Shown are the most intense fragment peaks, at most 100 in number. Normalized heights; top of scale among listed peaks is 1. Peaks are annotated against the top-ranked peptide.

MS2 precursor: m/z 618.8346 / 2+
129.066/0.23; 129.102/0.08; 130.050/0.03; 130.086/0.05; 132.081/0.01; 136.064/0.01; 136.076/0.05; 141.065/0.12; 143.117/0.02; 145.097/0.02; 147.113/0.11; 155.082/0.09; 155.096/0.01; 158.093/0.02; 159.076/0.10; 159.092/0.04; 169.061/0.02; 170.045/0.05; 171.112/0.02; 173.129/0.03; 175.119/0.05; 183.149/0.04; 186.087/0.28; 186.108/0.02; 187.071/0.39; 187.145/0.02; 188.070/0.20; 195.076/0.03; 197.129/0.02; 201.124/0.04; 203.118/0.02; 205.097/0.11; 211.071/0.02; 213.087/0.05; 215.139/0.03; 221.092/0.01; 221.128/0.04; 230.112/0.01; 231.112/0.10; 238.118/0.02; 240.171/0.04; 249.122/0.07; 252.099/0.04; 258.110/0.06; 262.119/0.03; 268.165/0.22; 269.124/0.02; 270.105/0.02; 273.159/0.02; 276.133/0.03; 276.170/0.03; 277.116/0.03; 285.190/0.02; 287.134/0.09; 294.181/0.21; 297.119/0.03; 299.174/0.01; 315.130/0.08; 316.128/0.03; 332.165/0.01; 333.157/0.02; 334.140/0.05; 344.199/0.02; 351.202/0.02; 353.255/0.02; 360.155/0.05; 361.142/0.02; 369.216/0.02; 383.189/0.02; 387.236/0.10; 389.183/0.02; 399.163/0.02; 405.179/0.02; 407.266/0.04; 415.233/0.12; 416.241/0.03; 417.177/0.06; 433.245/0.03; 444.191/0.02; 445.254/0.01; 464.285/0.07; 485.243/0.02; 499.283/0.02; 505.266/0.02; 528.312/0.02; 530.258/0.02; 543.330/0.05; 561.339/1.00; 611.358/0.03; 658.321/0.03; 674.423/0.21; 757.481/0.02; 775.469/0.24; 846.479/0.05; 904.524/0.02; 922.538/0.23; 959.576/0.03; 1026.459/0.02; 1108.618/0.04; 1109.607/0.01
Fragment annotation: 561.339 y5 | 187.071 internal GE | 186.087 b3 | 775.469 y7 | 129.066 b2 | 922.538 y8 | 268.165 internal LPG | 674.423 y6 | 294.181 y2 | 415.233 internal PGLF | 147.113 y1 | 159.076 internal GE-CO | 231.112 internal FT-H2O | 287.134 a4 | 155.082 internal PG | 129.102 y1-H2O | 315.130 b4 | 249.122 internal FT | 464.285 y4 | 258.110 internal AGE | 334.140 internal GEF | 130.086 y1-NH3 | 221.128 internal FT-CO | 407.266 y3 | 658.321 b7-H2O | 297.119 b4-H2O | 316.128 internal GEF-H2O | 276.170 y2-H2O | 215.139 internal TL | 277.116 internal EF | 169.061 internal GE-H2O | 197.129 internal TL-H2O | 904.524 y8-H2O | 143.117 internal GL-CO | 444.191 b5-H2O | 171.112 internal GL | 405.179 internal AGEF | 187.145 internal TL-CO | 158.093 a3
Matches:
  GAGEFTLPGLFK | confident, 99%
Modified residues: none
Monoisotopic mass: 1235.6550 Da
Intensity explained: 69%
Bonds covered: 10 of 11
Neutral mass: 1235.655 Da
Residues whose order the peaks leave open: G1-A2

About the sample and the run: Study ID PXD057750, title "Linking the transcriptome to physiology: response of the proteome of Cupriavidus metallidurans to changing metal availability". Organism of origin: Cupriavidus metallidurans CH34. Conditions of this sample: medium: Tris-buffered mineral salt medium with sodium gluconate. Proteolysis was carried out with trypsin. Spectra were acquired by HCD fragmentation; the instrument was Orbitrap Exploris 480.